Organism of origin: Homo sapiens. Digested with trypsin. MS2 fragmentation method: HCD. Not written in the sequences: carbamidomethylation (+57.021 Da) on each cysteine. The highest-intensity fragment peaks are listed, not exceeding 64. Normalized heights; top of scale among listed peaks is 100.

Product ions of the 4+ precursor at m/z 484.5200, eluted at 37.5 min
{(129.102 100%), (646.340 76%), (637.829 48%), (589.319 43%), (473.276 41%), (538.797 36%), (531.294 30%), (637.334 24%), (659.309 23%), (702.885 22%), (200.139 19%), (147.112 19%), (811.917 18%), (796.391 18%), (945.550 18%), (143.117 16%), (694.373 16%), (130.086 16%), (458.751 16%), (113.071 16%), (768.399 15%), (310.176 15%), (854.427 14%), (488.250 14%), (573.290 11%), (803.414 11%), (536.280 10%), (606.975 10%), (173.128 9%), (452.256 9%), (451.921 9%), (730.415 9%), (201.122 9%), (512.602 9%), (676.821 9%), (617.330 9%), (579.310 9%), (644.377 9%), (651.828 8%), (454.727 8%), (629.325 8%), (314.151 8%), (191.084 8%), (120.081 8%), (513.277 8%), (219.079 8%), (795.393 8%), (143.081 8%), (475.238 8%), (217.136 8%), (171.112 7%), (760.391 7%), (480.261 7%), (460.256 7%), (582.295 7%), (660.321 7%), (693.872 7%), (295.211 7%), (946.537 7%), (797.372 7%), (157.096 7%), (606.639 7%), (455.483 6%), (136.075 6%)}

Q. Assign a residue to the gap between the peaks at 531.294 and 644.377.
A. Delta = 113.083; match: leucine or isoleucine (L/I) (residue mass 113.084).

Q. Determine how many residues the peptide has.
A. A total of 17 residues.

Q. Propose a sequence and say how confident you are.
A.
1. AKLSMINTMSKIRGQEK [high]

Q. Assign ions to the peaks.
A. 129.10 is y1-H2O | 130.09 is y1-NH3 | 147.11 is y1 | 173.13 is internal LS-CO | 191.08 is internal SM-CO | 200.14 is b2 | 201.12 is internal LS | 219.08 is internal SM | 295.21 is b3-H2O | 460.26 is internal KLSM | 473.28 is y8++ | 480.26 is parent-NH3++++ | 512.60 is y13+++ | 513.28 is b5-H2O | 531.29 is b5 | 538.80 is y9++ | 579.31 is y15+++ | 589.32 is y10++ | 617.33 is y5 | 637.33 is y11-H2O++ | 637.83 is y11-NH3++ | 644.38 is b6 | 646.34 is y11++ | 693.87 is y12-H2O++ | 694.37 is y12-NH3++ | 702.89 is y12++ | 730.42 is y6 | 768.40 is y13++ | 803.41 is y14-NH3++ | 811.92 is y14++ | 945.55 is y8

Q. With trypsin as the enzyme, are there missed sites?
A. 3: after K2, K11 and R13.

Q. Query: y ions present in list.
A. y1, y5, y6, y8, y9, y10, y11, y12, y13, y14 and y15.

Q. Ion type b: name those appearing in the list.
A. b2, b5 and b6.

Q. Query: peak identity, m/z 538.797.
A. m/z 538.797 represents y9++, namely the last 9 residues (MSKIRGQEK), charge 2+.